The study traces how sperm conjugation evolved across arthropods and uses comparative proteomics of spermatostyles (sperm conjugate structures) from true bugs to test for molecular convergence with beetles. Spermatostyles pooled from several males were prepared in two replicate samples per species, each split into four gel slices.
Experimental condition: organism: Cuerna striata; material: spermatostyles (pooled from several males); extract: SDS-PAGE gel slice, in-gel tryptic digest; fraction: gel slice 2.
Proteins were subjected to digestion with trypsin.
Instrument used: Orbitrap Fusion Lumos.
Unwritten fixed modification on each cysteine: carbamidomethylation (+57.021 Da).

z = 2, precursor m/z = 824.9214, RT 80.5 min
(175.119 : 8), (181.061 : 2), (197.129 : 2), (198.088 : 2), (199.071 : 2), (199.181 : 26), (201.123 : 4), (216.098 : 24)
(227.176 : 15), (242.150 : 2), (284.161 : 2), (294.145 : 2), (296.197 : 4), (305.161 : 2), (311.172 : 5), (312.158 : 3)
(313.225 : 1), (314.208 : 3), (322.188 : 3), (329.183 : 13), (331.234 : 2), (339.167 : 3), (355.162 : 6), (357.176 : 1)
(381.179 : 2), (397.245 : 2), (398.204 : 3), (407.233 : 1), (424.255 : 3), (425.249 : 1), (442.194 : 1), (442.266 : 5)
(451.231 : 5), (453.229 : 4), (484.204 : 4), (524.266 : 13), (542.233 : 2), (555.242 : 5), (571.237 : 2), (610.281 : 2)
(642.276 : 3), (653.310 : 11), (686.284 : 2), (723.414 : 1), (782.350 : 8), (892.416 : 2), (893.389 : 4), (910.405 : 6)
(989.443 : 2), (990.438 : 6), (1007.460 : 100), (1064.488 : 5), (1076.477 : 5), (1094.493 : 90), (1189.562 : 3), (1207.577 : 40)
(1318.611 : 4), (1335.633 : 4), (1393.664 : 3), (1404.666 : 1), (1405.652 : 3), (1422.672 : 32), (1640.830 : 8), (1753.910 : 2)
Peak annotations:
m/z 175.119: y1
m/z 198.088: internal-SQ-H2O
m/z 199.181: a2
m/z 201.123: internal-IS
m/z 216.098: internal-SQ
m/z 227.176: b2
m/z 242.150: internal-QL
m/z 296.197: b3-H2O
m/z 305.161: y2-NH3
m/z 311.172: internal-ISQ-H2O
m/z 314.208: b3
m/z 322.188: y2
m/z 329.183: internal-ISQ
m/z 355.162: internal-PQE
m/z 424.255: b4-H2O
m/z 442.194: internal-SPQE
m/z 442.266: b4
m/z 453.229: y3
m/z 484.204: internal-PQEE
m/z 524.266: y4
m/z 555.242: internal-PQEEA
m/z 653.310: y5
m/z 686.284: internal-PQEEAM
m/z 782.350: y6
m/z 893.389: y7-NH3
m/z 910.405: y7
m/z 989.443: y8-H2O
m/z 990.438: y8-NH3
m/z 1007.460: y8
m/z 1076.477: y9-H2O
m/z 1094.493: y9
m/z 1189.562: y10-H2O
m/z 1207.577: y10
m/z 1318.611: y11-NH3
m/z 1335.633: y11
m/z 1404.666: y12-H2O
m/z 1405.652: y12-NH3
m/z 1422.672: y12
Hits:
1. LISQLSPQEEAMFR - 99%
Modifications: none; Molecular formula: C72H117N19O23S; Theoretical neutral mass: 1647.8290 Da; Precursor error: -0.5 ppm; Precursor neutral mass: 1647.828 Da